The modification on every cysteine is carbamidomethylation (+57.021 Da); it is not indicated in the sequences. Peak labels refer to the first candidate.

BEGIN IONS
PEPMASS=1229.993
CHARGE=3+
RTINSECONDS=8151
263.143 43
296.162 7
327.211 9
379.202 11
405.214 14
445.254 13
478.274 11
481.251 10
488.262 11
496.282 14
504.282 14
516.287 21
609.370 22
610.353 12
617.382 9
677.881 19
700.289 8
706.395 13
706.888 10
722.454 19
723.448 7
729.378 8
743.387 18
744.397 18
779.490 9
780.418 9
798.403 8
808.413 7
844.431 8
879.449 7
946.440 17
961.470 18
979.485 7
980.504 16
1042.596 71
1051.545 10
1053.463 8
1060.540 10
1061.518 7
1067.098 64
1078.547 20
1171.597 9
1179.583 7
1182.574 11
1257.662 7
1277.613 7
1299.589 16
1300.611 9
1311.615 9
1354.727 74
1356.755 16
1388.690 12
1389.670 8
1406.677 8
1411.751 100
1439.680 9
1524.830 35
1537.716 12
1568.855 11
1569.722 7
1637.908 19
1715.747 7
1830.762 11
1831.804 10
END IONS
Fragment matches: [(296.162, "int(PPT)"), (405.214, "y3"), (504.282, "y4"), (677.881, "y12++"), (729.378, "b7"), (798.403, "b8-H2O"), (961.470, "b9-H2O"), (979.485, "b9"), (1042.596, "y9"), (1060.540, "b10-H2O"), (1061.518, "b10-NH3"), (1067.098, "y20++"), (1078.547, "b10"), (1179.583, "b11"), (1257.662, "y11"), (1354.727, "y12"), (1406.677, "b14-H2O"), (1411.751, "y13"), (1524.830, "y14"), (1537.716, "b15-H2O"), (1637.908, "y15")]
Top hit: NVIATETSYVTGSTMPPTTVILGPSQPQSLIVTER
Assignment confidence: 90%
Lower-ranked matches: none
Mods: none; Elemental formula: C161H267N41O55S; Monoisotopic mass: 3686.9077 Da; Bond coverage: 13 of 34; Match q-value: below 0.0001; From protein: Desmoglein-2 (DSG2, Q14126); Protein's organism: Homo sapiens

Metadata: The analysed material came from Homo sapiens. Sample details: strain: HK-2; material: cells. Proteins were cut into peptides with trypsin. The mass spectrometer used was Q Exactive, with HCD as the fragmentation method.